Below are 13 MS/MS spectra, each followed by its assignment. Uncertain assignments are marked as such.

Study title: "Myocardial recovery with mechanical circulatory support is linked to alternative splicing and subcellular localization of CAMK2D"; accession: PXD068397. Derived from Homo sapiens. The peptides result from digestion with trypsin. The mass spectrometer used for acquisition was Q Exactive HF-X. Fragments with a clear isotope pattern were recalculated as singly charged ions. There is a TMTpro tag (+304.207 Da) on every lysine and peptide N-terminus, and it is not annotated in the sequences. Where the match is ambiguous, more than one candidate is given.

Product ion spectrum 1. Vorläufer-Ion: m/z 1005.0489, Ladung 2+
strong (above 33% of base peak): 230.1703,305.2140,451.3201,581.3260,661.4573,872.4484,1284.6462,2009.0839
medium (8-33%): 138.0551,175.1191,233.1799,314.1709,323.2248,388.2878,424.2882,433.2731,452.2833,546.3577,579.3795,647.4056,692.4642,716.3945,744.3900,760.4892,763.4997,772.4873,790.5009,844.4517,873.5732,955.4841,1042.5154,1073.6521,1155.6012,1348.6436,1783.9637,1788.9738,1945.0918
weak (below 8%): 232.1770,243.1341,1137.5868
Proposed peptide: FEYQM(ox)SLEPIK (confidence 0.99)
Modified residues: oxidation on M5
Identified fragments:
mz,ion
451.3201,y1
661.4573,y3
790.5009,y4
452.2833,b1
581.3260,b2
744.3900,b3
872.4484,b4
1348.6436,b8
772.4873,y4-18
1073.6521,y7-64
955.4841,b5-64
1042.5154,b6-64
1155.6012,b7-64
1284.6462,b8-64
424.2882,a1
716.3945,a3
844.4517,a4
2009.0839,precursor
243.1341,LE internal
305.2140,intact tag

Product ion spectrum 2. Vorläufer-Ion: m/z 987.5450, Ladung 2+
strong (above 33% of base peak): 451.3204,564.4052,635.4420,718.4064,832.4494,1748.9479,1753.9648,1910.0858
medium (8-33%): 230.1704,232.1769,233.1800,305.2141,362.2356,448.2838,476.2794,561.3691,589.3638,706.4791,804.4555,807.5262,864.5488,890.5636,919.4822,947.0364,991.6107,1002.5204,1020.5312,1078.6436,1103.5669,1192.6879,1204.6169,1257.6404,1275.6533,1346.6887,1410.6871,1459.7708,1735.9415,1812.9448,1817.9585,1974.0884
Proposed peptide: GNLENSTM(ox)TAAIK (confidence 0.99)
Modified residues: oxidation on M8
Identified fragments:
mz,ion
451.3204,y1
564.4052,y2
635.4420,y3
706.4791,y4
807.5262,y5
362.2356,b1
476.2794,b2
589.3638,b3
718.4064,b4
832.4494,b5
919.4822,b6
1020.5312,b7
1410.6871,b11
890.5636,y6-64
991.6107,y7-64
1078.6436,y8-64
1192.6879,y9-64
1002.5204,b7-18
1103.5669,b8-64
1204.6169,b9-64
1275.6533,b10-64
1346.6887,b11-64
1459.7708,b12-64
448.2838,a2
561.3691,a3
804.4555,a5
1974.0884,precursor
305.2141,intact tag

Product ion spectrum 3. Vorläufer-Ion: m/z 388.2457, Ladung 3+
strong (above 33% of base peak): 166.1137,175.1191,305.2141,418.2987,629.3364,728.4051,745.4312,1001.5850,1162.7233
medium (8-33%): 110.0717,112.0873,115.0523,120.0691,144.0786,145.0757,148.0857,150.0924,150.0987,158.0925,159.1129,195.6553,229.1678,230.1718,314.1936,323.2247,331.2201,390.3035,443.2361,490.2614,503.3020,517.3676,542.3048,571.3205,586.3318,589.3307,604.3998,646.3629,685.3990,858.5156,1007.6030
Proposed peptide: IVSVERR (confidence 0.95)
Modified residues: only the fixed ones
Identified fragments:
mz,ion
175.1191,y1
331.2201,y2
166.1137,y2^2
646.3629,y5
745.4312,y6
418.2987,b1
517.3676,b2
604.3998,b3
158.0925,y1-17
314.1936,y2-17
443.2361,y3-17
542.3048,y4-17
629.3364,y5-17
728.4051,y6-17
390.3035,a1
1162.7233,precursor
112.0873,imm R-17
305.2141,intact tag

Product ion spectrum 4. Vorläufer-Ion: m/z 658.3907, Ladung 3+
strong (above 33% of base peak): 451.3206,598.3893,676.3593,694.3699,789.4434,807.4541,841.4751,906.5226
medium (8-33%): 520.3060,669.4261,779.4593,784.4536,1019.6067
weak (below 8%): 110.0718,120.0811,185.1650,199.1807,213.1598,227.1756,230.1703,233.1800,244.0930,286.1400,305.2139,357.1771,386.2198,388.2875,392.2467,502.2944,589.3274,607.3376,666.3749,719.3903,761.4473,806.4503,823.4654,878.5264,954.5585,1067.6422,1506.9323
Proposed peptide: SQSSLVLIGDAFK (confidence 0.99)
Modified residues: only the fixed ones
Identified fragments:
mz,ion
451.3206,y1
598.3893,y2
669.4261,y3
784.4536,y4
841.4751,y5
954.5585,y6
1067.6422,y7
392.2467,b1
520.3060,b2
607.3376,b3
694.3699,b4
807.4541,b5
906.5226,b6
1019.6067,b7
823.4654,y5-18
502.2944,b2-18
589.3274,b3-18
676.3593,b4-18
789.4434,b5-18
666.3749,a4
779.4593,a5
878.5264,a6
185.1650,LV-28 internal
199.1807,LI-28 internal
213.1598,LV internal
227.1756,LI internal
244.0930,GDA internal
286.1400,IGD internal
357.1771,IGDA internal
120.0811,imm F
305.2139,intact tag

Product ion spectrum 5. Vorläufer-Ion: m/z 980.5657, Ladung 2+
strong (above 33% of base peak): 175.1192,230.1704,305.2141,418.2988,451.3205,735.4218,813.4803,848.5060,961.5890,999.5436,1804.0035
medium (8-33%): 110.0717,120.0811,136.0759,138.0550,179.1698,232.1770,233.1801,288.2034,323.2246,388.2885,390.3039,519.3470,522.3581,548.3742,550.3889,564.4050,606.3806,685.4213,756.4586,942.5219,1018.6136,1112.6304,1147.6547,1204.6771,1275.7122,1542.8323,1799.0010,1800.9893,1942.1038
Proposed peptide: LTSELLGEGAYAK (confidence 0.99)
Modified residues: only the fixed ones
Identified fragments:
mz,ion
451.3205,y1
522.3581,y2
685.4213,y3
756.4586,y4
813.4803,y5
942.5219,y6
999.5436,y7
1112.6304,y8
1542.8323,y12
418.2988,b1
519.3470,b2
606.3806,b3
735.4218,b4
848.5060,b5
961.5890,b6
1018.6136,b7
1147.6547,b8
1204.6771,b9
1275.7122,b10
390.3039,a1
136.0759,imm Y
305.2141,intact tag

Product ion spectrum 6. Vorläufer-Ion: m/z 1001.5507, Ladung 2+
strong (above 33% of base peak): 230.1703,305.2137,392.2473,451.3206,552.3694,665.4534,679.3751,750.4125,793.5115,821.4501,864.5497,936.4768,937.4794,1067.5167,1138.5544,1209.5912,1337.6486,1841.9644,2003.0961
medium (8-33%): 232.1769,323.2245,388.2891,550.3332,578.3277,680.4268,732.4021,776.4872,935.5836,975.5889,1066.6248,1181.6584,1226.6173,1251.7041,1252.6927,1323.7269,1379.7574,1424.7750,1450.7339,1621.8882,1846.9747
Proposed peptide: SWTAADMAAQITK (confidence 0.99)
Modified residues: only the fixed ones
Identified fragments:
mz,ion
451.3206,y1
552.3694,y2
665.4534,y3
793.5115,y4
864.5497,y5
935.5836,y6
1066.6248,y7
1181.6584,y8
1252.6927,y9
1323.7269,y10
1424.7750,y11
392.2473,b1
578.3277,b2
679.3751,b3
750.4125,b4
821.4501,b5
936.4768,b6
1067.5167,b7
1138.5544,b8
1209.5912,b9
1337.6486,b10
1450.7339,b11
776.4872,y4-17
732.4021,b4-18
550.3332,a2
305.2137,intact tag
937.4794,b6 iso1

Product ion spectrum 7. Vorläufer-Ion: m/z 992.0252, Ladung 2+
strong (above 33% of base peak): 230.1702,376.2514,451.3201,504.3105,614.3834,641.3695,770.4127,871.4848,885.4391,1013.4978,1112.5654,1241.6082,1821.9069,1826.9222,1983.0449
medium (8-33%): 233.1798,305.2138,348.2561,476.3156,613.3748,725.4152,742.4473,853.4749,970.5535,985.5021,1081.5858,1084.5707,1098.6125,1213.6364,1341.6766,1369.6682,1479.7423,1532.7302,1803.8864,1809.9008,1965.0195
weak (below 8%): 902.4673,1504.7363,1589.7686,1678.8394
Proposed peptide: AQHEDQVEQYK (confidence 0.99)
Modified residues: only the fixed ones
Identified fragments:
mz,ion
451.3201,y1
614.3834,y2
742.4473,y3
871.4848,y4
970.5535,y5
1098.6125,y6
1213.6364,y7
1479.7423,y9
376.2514,b1
504.3105,b2
641.3695,b3
770.4127,b4
885.4391,b5
1013.4978,b6
1112.5654,b7
1241.6082,b8
1369.6682,b9
1532.7302,b10
725.4152,y3-17
853.4749,y4-18
1081.5858,y6-17
348.2561,a1
476.3156,a2
613.3748,a3
985.5021,a6
1084.5707,a7
1341.6766,a9
1504.7363,a10
1983.0449,precursor
305.2138,intact tag

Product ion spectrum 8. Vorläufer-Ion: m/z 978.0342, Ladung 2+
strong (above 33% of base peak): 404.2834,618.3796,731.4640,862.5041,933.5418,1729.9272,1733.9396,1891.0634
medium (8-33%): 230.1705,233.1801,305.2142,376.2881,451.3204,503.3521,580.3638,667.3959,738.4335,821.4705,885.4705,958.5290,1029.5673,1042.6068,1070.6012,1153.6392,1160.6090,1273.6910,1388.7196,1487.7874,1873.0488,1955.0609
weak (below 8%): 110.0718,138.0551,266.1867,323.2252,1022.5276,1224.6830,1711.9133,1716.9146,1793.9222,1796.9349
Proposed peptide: VVDLMAHM(ox)ASKE (confidence 0.99)
Modified residues: oxidation on M8
Identified fragments:
mz,ion
580.3638,y2
667.3959,y3
738.4335,y4
885.4705,y5
1022.5276,y6
404.2834,b1
503.3521,b2
618.3796,b3
731.4640,b4
862.5041,b5
933.5418,b6
1070.6012,b7
821.4705,y5-64
958.5290,y6-64
1029.5673,y7-64
1160.6090,y8-64
1273.6910,y9-64
1388.7196,y10-64
1487.7874,y11-64
1153.6392,b8-64
1224.6830,b9-64
376.2881,a1
1042.6068,a7
1955.0609,precursor
110.0718,imm H
305.2142,intact tag

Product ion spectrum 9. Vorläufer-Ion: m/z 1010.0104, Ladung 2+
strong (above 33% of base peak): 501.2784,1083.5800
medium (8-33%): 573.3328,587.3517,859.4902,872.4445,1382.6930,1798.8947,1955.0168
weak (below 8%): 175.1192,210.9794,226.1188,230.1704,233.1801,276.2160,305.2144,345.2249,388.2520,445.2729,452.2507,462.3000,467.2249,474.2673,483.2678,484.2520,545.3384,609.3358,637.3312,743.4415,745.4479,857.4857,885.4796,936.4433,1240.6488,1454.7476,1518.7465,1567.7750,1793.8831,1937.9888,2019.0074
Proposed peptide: M(ox)GQPSDPTAVVDPQTR (confidence 0.90)
Modified residues: oxidation on M1
Identified fragments:
mz,ion
175.1192,y1
501.2784,y4
885.4796,y8
1083.5800,y10
1382.6930,y13
1567.7750,y15
452.2507,b1
637.3312,b3
936.4433,b6
1518.7465,b12
483.2678,y4-18
484.2520,y4-17
445.2729,b2-64
573.3328,b3-64
872.4445,b6-64
1240.6488,b10-64
1454.7476,b12-64
609.3358,a3
2019.0074,precursor
226.1188,QP internal
305.2144,intact tag

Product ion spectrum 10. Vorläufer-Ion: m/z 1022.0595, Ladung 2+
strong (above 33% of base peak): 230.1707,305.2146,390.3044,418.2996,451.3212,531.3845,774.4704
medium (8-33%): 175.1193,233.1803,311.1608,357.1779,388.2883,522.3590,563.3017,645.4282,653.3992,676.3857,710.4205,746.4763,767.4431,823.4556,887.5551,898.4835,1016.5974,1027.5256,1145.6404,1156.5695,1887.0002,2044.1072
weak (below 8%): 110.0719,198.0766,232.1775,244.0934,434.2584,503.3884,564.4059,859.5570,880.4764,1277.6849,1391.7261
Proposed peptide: LINEIEEMGGMAK (confidence 0.99)
Modified residues: only the fixed ones
Identified fragments:
mz,ion
451.3212,y1
522.3590,y2
653.3992,y3
710.4205,y4
767.4431,y5
898.4835,y6
1027.5256,y7
1156.5695,y8
418.2996,b1
531.3845,b2
645.4282,b3
774.4704,b4
887.5551,b5
1016.5974,b6
1145.6404,b7
390.3044,a1
503.3884,a2
746.4763,a4
859.5570,a5
244.0934,NE internal
357.1779,INE internal
305.2146,intact tag

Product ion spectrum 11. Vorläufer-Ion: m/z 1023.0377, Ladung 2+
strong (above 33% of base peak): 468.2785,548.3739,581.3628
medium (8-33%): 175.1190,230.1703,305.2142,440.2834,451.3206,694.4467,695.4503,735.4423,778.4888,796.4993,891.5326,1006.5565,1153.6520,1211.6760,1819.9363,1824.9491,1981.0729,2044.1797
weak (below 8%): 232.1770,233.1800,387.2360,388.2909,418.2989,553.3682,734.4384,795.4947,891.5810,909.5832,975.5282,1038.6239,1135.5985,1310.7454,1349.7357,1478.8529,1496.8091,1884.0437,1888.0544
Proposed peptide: M(ox)LFETQPLYAIQDR (confidence 0.60) / M(ox)EDPSGAREPRARPR (confidence 0.05) / something unlisted (confidence 0.35)
Another sequence also explains some of the peaks.
Identified fragments for the leading candidate:
mz,ion
175.1190,y1
975.5282,y8
1006.5565,b6-64
305.2142,intact tag

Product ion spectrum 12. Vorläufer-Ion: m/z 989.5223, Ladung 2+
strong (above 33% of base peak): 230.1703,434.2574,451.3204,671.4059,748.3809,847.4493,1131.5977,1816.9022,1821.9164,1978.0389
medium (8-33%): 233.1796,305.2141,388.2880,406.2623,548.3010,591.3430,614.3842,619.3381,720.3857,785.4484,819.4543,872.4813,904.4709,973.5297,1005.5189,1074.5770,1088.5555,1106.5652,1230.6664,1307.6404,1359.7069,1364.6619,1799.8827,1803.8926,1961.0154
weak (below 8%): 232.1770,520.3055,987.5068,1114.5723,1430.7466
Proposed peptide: ENAEVGTTSNGYK (confidence 0.99)
Modified residues: only the fixed ones
Identified fragments:
mz,ion
451.3204,y1
614.3842,y2
671.4059,y3
785.4484,y4
872.4813,y5
973.5297,y6
1074.5770,y7
1131.5977,y8
1230.6664,y9
1359.7069,y10
1430.7466,y11
434.2574,b1
548.3010,b2
619.3381,b3
748.3809,b4
847.4493,b5
904.4709,b6
1005.5189,b7
1106.5652,b8
1307.6404,b10
1364.6619,b11
1114.5723,y8-17
987.5068,b7-18
1088.5555,b8-18
406.2623,a1
520.3055,a2
591.3430,a3
720.3857,a4
819.4543,a5
1978.0389,precursor
305.2141,intact tag

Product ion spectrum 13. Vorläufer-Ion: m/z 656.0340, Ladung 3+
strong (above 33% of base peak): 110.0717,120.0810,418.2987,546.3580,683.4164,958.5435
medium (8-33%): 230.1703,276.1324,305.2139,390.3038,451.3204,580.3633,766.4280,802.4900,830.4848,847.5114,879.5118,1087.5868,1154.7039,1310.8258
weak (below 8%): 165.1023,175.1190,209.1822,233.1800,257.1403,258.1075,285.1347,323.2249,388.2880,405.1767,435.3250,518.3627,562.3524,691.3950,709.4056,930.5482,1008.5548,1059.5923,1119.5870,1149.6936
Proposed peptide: LQHFQELGEEK (confidence 0.99)
Modified residues: only the fixed ones
Identified fragments:
mz,ion
451.3204,y1
580.3633,y2
709.4056,y3
766.4280,y4
879.5118,y5
1008.5548,y6
418.2987,b1
546.3580,b2
683.4164,b3
830.4848,b4
958.5435,b5
1087.5868,b6
562.3524,y2-18
691.3950,y3-18
1119.5870,y7-17
390.3038,a1
518.3627,a2
802.4900,a4
930.5482,a5
1059.5923,a6
257.1403,HF-28 internal
258.1075,QE internal
276.1324,FQ internal
285.1347,HF internal
405.1767,FQE internal
110.0717,imm H
120.0810,imm F
305.2139,intact tag